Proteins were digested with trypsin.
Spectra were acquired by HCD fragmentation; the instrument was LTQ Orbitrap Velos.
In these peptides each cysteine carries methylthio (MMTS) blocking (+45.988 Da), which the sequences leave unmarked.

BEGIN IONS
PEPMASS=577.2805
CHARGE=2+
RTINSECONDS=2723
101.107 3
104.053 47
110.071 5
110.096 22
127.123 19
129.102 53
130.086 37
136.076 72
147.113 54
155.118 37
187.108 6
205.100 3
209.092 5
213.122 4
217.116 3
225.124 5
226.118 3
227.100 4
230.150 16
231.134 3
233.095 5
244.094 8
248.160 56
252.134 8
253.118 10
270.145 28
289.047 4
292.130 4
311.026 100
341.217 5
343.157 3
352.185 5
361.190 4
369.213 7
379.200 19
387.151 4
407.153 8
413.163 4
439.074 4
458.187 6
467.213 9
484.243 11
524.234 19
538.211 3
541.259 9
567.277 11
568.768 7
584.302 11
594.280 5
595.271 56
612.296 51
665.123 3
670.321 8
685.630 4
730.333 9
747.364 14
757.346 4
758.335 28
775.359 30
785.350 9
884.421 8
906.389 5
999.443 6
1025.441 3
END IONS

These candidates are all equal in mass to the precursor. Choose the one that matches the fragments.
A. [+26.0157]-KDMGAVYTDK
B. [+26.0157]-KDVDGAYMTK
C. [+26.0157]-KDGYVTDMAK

B ([+26.0157]-KDVDGAYMTK). Matching the b and y ions to the spectrum gives 5 for A, 15 for B and 5 for C.

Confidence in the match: 90%
Assigned peaks: 136.076 is imm. Y, 248.160 is y2, 595.271 is b6-NH3, 147.113 is y1, 129.102 is y1-H2O, 612.296 is b6, 104.053 is imm. M, 155.118 is b1, 130.086 is y1-NH3, 775.359 is b7, 758.335 is b7-NH3, 270.145 is b2, 379.200 is y3, 127.123 is a1, 524.234 is b5-NH3, 230.150 is y2-H2O, 747.364 is a7, 484.243 is b4, 584.302 is a6, 253.118 is b2-NH3, 541.259 is b5, 467.213 is b4-NH3, 785.350 is y7, 244.094 is internal-DGA, 670.321 is y6, 252.134 is b2-H2O, 407.153 is internal-DGAY, 884.421 is y8, 369.213 is b3, 568.768 is prec-NH3++, 999.443 is y9, 341.217 is a3, 906.389 is b8, 594.280 is b6-H2O, 352.185 is b3-NH3, 233.095 is internal-MT, 387.151 is internal-DVDG, 361.190 is y3-H2O, 757.346 is b7-H2O, 292.130 is internal-GAY, 101.107 is imm. K, 205.100 is internal-MT-CO, 231.134 is y2-NH3